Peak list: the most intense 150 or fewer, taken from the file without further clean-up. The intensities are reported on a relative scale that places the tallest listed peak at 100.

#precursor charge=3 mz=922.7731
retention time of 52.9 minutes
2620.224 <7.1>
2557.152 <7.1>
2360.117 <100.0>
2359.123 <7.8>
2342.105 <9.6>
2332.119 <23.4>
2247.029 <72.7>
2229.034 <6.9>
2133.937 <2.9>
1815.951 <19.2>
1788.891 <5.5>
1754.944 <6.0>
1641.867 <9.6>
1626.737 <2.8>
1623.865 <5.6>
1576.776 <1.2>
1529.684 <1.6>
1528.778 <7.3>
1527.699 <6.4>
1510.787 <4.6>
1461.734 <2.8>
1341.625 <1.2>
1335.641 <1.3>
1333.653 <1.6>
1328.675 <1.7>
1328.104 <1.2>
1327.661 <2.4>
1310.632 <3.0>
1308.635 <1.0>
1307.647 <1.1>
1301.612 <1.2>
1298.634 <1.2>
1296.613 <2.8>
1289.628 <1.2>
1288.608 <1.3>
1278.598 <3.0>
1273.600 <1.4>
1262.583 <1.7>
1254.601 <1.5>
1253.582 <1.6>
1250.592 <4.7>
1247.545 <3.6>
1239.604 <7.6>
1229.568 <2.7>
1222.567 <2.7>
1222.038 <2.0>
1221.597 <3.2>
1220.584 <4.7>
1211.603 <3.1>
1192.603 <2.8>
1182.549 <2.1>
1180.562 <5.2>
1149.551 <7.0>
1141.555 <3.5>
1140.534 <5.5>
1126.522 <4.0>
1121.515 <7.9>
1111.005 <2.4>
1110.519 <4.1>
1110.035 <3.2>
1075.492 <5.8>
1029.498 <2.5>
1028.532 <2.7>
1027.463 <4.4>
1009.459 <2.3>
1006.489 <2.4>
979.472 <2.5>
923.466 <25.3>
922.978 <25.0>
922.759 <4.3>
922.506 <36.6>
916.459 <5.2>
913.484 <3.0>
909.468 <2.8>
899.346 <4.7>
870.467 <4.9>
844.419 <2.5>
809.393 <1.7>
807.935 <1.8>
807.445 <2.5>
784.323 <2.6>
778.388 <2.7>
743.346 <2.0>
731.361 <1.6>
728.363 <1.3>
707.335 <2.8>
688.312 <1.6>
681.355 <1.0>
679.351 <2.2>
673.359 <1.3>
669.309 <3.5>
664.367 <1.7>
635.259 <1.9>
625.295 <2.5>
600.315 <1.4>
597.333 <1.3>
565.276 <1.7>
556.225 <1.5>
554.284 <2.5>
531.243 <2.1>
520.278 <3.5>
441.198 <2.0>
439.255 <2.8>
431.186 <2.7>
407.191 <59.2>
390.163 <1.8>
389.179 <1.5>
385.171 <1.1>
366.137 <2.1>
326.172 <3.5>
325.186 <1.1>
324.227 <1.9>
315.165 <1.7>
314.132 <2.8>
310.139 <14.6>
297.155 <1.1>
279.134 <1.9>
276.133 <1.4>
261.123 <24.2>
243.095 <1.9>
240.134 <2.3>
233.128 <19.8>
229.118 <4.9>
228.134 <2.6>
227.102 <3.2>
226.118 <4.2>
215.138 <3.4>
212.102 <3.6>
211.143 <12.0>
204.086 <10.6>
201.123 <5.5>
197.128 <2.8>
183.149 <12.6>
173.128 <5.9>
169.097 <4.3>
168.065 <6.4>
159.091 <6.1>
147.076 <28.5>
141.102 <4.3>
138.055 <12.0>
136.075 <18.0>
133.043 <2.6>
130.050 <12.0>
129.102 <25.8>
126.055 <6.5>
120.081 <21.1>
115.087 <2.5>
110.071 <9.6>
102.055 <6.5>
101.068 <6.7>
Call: LPLDDDDDKIVGGYTC[Carbamidomethyl]QRNALPYQ (99%)
Molecular formula: C119H184N32O42S; Calculated mass: 2765.2967 Da; Error: +0.3 ppm; Explained intensity: 54%; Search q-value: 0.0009; Organism: Mus musculus; Order not shown by the fragments: L1-P2, C16-A20
Peak annotations:
130.05  y_1-17
133.04  imm(C(cam))
136.08  imm(Y)
147.08  y_1
183.15  a_2
201.12  internal LD-28
211.14  b_2
229.12  internal LD
233.13  internal PY-28
261.12  internal PY
310.14  y_2
324.23  b_3
326.17  internal PLD
389.18  y_3-18
390.16  y_3-17
407.19  y_3
439.26  b_4
441.20  internal PLDD
520.28  y_4
554.28  b_5
556.23  internal PLDDD
669.31  b_6
707.34  y_11^2
784.32  b_7
809.39  b_15^2
844.42  y_7-17
899.35  b_8
1009.46  b_9-18
1027.46  b_9
1140.53  b_10
1149.55  y_9
1180.56  b_21^2
1220.58  b_22-17^2
1222.04  y_21^2
1222.57  b_11-17
1239.60  b_11
1250.59  y_10
1278.60  y_22^2
1296.61  b_12
1301.61  b_23-18^2
1310.63  b_23^2
1335.64  b_13-18
1527.70  y_13
1626.74  y_14
2229.03  b_20-18
2247.03  b_20
2332.12  a_21
2342.11  b_21-18
2360.12  b_21
2620.22  b_23

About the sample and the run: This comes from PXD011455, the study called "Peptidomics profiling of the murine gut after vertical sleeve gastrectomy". Sample organism: Mus musculus. Experimental condition: extract: 80% acetonitrile supernatant, HLB solid phase extraction, reduced and alkylated peptides. The workflow contained no protease digestion step. MS instrument: Q Exactive.